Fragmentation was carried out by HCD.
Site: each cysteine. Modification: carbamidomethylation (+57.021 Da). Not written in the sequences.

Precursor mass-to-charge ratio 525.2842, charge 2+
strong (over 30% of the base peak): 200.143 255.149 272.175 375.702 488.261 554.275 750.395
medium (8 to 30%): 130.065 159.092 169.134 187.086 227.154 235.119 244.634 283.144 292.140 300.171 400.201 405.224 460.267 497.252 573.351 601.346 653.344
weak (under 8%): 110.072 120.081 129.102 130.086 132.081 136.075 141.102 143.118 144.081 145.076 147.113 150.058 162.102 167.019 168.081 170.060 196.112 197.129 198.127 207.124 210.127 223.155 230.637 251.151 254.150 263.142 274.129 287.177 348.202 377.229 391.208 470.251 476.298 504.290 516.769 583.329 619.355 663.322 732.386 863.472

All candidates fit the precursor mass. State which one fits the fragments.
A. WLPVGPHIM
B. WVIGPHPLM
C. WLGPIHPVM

A; WLPVGPHIM. b and y ions matched: 10 for A, 4 for B and 5 for C.

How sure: confident, 99%
Ion assignments:
ion	m/z
a2	272.175
y7	750.395
y5	554.275
internal PVGPH	488.261
y7^2+	375.702
internal PVGPHI	601.346
imm. W	159.092
internal PV-28	169.134
y6	653.344
internal GPH	292.140
internal PH	235.119
b2	300.171
internal GPHI	405.224
y3	400.201
y4	497.252
imm. H	110.072
internal HI	251.151
internal PV	197.129
y2	263.142
internal HI-28	223.155
y8	863.472
internal PVG	254.150
internal VGPH	391.208
y1	150.058
internal PHI	348.202
internal PH-28	207.124
p-17^2+	516.769